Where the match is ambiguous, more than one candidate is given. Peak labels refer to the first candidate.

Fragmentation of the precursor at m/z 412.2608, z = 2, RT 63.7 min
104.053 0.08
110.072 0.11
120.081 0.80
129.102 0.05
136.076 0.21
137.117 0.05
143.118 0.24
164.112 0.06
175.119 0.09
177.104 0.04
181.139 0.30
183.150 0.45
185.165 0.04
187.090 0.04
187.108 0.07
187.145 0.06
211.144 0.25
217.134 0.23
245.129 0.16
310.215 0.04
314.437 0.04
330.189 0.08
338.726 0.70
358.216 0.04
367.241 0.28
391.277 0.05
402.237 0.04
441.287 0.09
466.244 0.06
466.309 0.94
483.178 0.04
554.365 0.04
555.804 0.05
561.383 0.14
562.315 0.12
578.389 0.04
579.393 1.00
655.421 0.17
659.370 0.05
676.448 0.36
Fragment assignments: 181.139 y1 | 367.241 y3 | 466.309 y4 | 579.393 y5 | 676.448 y6 | 338.726 y6++ | 245.129 b2 | 358.216 b3 | 164.112 y1-NH3 | 561.383 y5-H2O | 217.134 a2 | 183.150 int(PL-CO) | 187.108 int(VS) | 211.144 int(PL) | 310.215 int(PLV) | 120.081 imm F
Best hit: FPLVSVR(+6) - secure, 99%
PTMs: a heavy SILAC label on R7; Formula: C33[13C]6H64N10O9; Error: +1.4 ppm; Source protein: FAD synthase (FLAD1, Q8NFF5); Residues: 243-249; Taxon: Homo sapiens; Neutral mass: 822.507 Da; Stretches of unproven order: S5-V6

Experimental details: This sample is of Homo sapiens origin. Conditions of this sample: strain: SNU-1; material: cells; health: stomach cancer; fraction: fraction 7. Proteins were subjected to digestion with trypsin. Peptides were fragmented with HCD and the spectra were recorded on Q Exactive.